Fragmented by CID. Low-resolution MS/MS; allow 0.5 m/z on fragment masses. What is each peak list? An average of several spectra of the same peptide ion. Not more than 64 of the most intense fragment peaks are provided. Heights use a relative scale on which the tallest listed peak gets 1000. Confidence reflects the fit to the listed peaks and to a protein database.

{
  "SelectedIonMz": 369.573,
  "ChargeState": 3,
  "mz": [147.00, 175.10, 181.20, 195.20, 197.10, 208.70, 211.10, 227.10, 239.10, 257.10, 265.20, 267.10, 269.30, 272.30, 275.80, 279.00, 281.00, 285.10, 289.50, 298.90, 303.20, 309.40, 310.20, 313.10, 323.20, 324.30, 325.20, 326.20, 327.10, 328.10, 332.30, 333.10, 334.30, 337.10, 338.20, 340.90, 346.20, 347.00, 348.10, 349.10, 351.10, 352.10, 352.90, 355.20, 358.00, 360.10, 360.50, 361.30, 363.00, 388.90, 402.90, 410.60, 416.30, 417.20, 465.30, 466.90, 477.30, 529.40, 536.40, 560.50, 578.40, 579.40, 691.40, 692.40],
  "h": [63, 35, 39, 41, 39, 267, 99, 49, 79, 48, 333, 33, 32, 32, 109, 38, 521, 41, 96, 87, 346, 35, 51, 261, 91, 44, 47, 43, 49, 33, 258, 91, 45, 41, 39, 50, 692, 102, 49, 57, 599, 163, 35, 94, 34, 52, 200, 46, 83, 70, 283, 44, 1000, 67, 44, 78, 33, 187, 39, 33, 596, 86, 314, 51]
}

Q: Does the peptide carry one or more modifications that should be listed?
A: No reportable modification.

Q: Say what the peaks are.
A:
175.10: y1
208.70: y3(2+)
265.20: y4(2+)
303.20: y2
332.30: y8(3+)
346.20: b6(2+)
402.90: b7(2+)
416.30: y3
417.20: y3 13C
465.30: b4
466.90: b8(2+)
529.40: y4
578.40: b5
579.40: b5 13C
691.40: b6
692.40: b6 13C

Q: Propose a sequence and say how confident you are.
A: LHTLLIIQR
Posterior probability: 99%
Other candidates: -

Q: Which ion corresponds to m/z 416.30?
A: m/z 416.30: y3, the last 3 residues (IQR), charge 1+.